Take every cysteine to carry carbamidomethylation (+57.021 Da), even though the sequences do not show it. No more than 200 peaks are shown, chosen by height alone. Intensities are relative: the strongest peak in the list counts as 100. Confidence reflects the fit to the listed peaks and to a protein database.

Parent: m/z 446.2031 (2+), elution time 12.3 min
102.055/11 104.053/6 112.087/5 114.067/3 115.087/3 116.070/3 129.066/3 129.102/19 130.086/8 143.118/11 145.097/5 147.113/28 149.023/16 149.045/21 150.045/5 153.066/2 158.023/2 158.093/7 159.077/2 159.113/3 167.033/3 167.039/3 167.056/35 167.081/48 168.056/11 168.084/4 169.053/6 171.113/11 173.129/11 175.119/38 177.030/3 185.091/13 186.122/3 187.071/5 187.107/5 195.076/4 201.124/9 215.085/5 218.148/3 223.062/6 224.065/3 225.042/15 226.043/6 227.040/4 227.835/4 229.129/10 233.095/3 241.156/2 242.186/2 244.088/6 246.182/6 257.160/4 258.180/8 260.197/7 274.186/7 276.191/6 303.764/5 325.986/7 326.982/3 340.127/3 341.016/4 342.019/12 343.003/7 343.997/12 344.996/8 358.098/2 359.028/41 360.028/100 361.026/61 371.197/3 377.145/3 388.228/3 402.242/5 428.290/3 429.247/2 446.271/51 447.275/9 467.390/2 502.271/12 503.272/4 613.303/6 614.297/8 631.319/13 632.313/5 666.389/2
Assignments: y1 (175.119), y2 (274.186), y3 (388.228), y4 (502.271), y5 (631.319), y1-NH3 (158.093), y2-NH3 (257.160), y5-H2O (613.303), a1 (102.055), a2 (233.095), imm(M) (104.053), imm(R-NH3) (112.087), y4+i (503.272)
Top candidate: EMENNVR
P(correct): 0.95
Other candidates: none found
Mods: none | Molecular formula: C34H58N12O14S | Matched intensity: 14% | Bonds covered: 5 of 6 | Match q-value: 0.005 | Organism: Drosophila melanogaster | Measured neutral mass: 890.392 Da | Residues the ladder does not order: E1-M2

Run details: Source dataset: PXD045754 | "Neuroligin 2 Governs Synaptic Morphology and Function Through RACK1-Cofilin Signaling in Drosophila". Sample species: Drosophila melanogaster. Sample conditions: extract: affinity pull-down. Protease: trypsin. Fragmentation was carried out by HCD, with Q Exactive as the instrument.